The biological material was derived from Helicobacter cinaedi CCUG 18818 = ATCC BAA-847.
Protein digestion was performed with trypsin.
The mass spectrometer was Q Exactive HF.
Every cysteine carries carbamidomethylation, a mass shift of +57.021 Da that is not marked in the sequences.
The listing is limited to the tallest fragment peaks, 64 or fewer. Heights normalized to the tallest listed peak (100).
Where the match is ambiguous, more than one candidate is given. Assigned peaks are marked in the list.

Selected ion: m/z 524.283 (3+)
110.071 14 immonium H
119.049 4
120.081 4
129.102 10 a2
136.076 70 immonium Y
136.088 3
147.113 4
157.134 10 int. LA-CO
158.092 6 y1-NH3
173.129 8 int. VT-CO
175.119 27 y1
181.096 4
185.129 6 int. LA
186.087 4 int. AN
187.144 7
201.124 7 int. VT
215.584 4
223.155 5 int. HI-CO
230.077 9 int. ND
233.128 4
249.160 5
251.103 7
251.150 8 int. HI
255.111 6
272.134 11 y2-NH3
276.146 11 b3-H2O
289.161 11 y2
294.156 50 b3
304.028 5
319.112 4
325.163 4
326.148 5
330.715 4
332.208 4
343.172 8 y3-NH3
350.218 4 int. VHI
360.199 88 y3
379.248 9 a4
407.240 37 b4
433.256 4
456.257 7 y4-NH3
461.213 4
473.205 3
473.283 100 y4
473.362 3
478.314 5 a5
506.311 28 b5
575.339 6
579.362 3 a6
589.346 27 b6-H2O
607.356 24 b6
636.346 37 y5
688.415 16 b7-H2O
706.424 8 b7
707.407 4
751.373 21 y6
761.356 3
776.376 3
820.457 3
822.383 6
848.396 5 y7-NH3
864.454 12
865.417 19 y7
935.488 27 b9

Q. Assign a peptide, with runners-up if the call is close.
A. GVHIVTVNDYLANR, confident, 99%

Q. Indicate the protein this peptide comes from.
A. Protein translocase subunit SecA (secA, A0AAI8MM41), residues 126 to 139.

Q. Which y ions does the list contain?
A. y1, y2, y3, y4, y5, y6 and y7.

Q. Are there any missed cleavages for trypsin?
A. None present.